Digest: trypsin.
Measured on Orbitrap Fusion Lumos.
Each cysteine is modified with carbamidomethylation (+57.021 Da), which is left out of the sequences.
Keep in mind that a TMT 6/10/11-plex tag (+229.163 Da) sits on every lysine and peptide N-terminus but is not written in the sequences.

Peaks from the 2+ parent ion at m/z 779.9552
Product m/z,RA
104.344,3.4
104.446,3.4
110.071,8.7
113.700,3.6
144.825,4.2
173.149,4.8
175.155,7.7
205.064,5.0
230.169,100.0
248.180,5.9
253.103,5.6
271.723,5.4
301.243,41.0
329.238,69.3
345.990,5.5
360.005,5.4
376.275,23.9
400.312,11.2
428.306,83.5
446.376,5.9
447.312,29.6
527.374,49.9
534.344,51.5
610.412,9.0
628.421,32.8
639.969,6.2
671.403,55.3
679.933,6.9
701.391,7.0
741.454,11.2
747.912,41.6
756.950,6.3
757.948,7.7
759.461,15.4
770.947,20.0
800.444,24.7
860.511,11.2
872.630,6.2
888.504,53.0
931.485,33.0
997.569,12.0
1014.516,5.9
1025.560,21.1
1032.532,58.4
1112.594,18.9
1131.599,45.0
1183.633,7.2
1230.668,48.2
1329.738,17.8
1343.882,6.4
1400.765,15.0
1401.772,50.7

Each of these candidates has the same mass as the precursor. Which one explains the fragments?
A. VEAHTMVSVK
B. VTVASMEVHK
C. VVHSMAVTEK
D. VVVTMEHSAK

Result: D, VVVTMEHSAK.

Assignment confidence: secure, 99%
Fragment assignments:
  110.071 Imm-H
  230.169 cleaved tag
  301.243 a1
  329.238 b1
  376.275 y1
  400.312 a2
  428.306 b2
  447.312 y2
  527.374 b3
  534.344 y3
  610.412 b4-H2O
  628.421 b4
  671.403 y4
  741.454 b5-H2O
  759.461 b5
  770.947 p-H2O++
  800.444 y5
  860.511 a6
  888.504 b6
  931.485 y6
  997.569 a7
  1014.516 y7-H2O
  1025.560 b7
  1032.532 y7
  1112.594 b8
  1131.599 y8
  1183.633 b9
  1230.668 y9